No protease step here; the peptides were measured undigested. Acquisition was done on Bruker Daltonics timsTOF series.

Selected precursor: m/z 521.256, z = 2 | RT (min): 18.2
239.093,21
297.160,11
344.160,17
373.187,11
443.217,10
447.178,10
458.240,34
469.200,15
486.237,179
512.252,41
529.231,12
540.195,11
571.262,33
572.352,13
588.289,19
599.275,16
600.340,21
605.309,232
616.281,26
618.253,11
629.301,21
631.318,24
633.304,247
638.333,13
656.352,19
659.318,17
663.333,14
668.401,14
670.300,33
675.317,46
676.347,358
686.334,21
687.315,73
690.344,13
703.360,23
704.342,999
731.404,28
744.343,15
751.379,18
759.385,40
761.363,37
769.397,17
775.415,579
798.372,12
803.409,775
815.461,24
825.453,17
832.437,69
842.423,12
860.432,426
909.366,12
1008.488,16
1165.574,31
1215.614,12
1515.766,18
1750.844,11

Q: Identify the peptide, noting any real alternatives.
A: TRNNFAVGY, 99%

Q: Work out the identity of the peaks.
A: 704.342 [b6] | 803.409 [b7] | 775.415 [a7] | 860.432 [b8] | 676.347 [a6] | 633.304 [b5] | 605.309 [a5] | 486.237 [b4] | 687.315 [b6-NH3] | 832.437 [a8] | 512.252 [parent-H2O(2+)] | 458.240 [a4] | 616.281 [b5-NH3] | 686.334 [b6-H2O] | 344.160 [b6-NH3(2+)] | 842.423 [b8-H2O]

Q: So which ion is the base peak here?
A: m/z 704.342 is b6: the first 6 residues (TRNNFA), charge 1+.

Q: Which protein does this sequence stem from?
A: Non-selective voltage-gated ion channel VDAC2 (VDAC2, P45880), residues 176 to 184.